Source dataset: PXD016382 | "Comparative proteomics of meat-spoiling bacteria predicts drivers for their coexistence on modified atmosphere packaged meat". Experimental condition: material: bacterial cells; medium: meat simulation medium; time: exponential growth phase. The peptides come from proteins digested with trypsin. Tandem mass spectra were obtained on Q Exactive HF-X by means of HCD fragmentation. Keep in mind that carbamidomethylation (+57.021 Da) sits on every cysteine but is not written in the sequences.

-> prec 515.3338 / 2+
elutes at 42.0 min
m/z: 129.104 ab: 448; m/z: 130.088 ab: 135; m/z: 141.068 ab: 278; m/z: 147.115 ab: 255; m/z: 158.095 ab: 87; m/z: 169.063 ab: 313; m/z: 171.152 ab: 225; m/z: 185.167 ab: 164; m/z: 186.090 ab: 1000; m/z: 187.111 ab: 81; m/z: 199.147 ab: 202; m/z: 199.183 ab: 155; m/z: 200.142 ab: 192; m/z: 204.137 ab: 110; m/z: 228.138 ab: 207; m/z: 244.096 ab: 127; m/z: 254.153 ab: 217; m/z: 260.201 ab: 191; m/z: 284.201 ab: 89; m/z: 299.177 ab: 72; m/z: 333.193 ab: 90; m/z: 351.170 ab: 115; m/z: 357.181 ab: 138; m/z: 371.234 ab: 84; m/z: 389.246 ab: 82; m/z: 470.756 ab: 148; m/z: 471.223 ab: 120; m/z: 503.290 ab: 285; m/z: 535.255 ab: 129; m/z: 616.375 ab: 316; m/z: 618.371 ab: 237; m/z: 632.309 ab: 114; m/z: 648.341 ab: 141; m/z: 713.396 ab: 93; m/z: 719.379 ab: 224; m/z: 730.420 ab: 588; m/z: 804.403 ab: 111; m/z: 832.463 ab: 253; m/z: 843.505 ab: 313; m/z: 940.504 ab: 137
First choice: LGLKPGFIGK, probability 90%
Modifications: none
Molecular formula: C50H84N12O11
Precursor mass error: +14.4 ppm
Explained intensity: 11%
Bond coverage: 4 of 9
From protein: 5-dehydro-2-deoxygluconokinase (iolC, A0A1D2KH85)
Position in protein: 56-65
Measured neutral mass: 1028.653 Da
Residues the ladder does not order: L1-L3, P5-I8
Annotation:
m/z: 129.104 ab: 448 label: unassigned; m/z: 130.088 ab: 135 label: y1-NH3; m/z: 141.068 ab: 278 label: unassigned; m/z: 147.115 ab: 255 label: y1; m/z: 158.095 ab: 87 label: unassigned; m/z: 169.063 ab: 313 label: unassigned; m/z: 171.152 ab: 225 label: unassigned; m/z: 185.167 ab: 164 label: unassigned; m/z: 186.090 ab: 1000 label: unassigned; m/z: 187.111 ab: 81 label: y2-NH3; m/z: 199.147 ab: 202 label: unassigned; m/z: 199.183 ab: 155 label: unassigned; m/z: 200.142 ab: 192 label: unassigned; m/z: 204.137 ab: 110 label: y2; m/z: 228.138 ab: 207 label: unassigned; m/z: 244.096 ab: 127 label: unassigned; m/z: 254.153 ab: 217 label: unassigned; m/z: 260.201 ab: 191 label: unassigned; m/z: 284.201 ab: 89 label: b3; m/z: 299.177 ab: 72 label: unassigned; m/z: 333.193 ab: 90 label: unassigned; m/z: 351.170 ab: 115 label: unassigned; m/z: 357.181 ab: 138 label: unassigned; m/z: 371.234 ab: 84 label: unassigned; m/z: 389.246 ab: 82 label: unassigned; m/z: 470.756 ab: 148 label: unassigned; m/z: 471.223 ab: 120 label: unassigned; m/z: 503.290 ab: 285 label: unassigned; m/z: 535.255 ab: 129 label: unassigned; m/z: 616.375 ab: 316 label: unassigned; m/z: 618.371 ab: 237 label: y6; m/z: 632.309 ab: 114 label: unassigned; m/z: 648.341 ab: 141 label: unassigned; m/z: 713.396 ab: 93 label: unassigned; m/z: 719.379 ab: 224 label: unassigned; m/z: 730.420 ab: 588 label: unassigned; m/z: 804.403 ab: 111 label: unassigned; m/z: 832.463 ab: 253 label: unassigned; m/z: 843.505 ab: 313 label: unassigned; m/z: 940.504 ab: 137 label: unassigned